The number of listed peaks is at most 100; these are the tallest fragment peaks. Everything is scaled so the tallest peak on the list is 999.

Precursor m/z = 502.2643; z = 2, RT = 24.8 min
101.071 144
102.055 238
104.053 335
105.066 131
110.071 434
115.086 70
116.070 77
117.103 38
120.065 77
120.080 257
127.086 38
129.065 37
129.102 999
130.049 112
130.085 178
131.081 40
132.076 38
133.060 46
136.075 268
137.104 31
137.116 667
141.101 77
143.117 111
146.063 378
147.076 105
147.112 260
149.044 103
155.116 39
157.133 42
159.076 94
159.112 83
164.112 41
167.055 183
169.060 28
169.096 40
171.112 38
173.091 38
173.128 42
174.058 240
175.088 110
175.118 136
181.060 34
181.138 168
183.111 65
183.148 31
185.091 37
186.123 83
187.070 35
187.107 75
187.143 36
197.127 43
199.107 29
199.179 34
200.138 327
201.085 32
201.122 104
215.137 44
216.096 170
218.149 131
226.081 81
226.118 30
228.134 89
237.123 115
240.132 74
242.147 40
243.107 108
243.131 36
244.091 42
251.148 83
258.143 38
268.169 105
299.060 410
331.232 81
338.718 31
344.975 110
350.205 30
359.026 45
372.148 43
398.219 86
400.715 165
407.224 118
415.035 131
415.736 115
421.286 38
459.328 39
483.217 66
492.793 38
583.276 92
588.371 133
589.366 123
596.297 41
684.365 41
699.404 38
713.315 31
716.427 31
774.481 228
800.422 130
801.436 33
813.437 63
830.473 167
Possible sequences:
#1 [Acetyl]-MNQEKLAK [0.99]
Molecular formula: C42H74N12O14S
Calculated monoisotopic mass: 1002.5168 Da
Error: -2.8 ppm
Backbone bonds with an ion: 7 of 7
Measured neutral mass: 1002.514 Da
Order not shown by the fragments: none
Assignments:
y1: 147.11
y2: 218.15
y3: 331.23
y4: 459.33
y5: 588.37
y6: 716.43
y7: 830.47
y7^2: 415.74
b1: 174.06
y1-18: 129.10
y1-17: 130.09
y2-18: 200.14
y2-17: 201.12
y6-17: 699.40
y6-17^2: 350.21
y7-17: 813.44
y7-17^2: 407.22
a1: 146.06
internal NQE: 372.15
imm Q: 101.07
imm E: 102.06
imm M: 104.05

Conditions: The sample material stems from Homo sapiens. Sample details: material: cell lysate; method: SILAC, Q Exactive; silac pair: MCF-10A vs MCF-7. Fragmentation: HCD.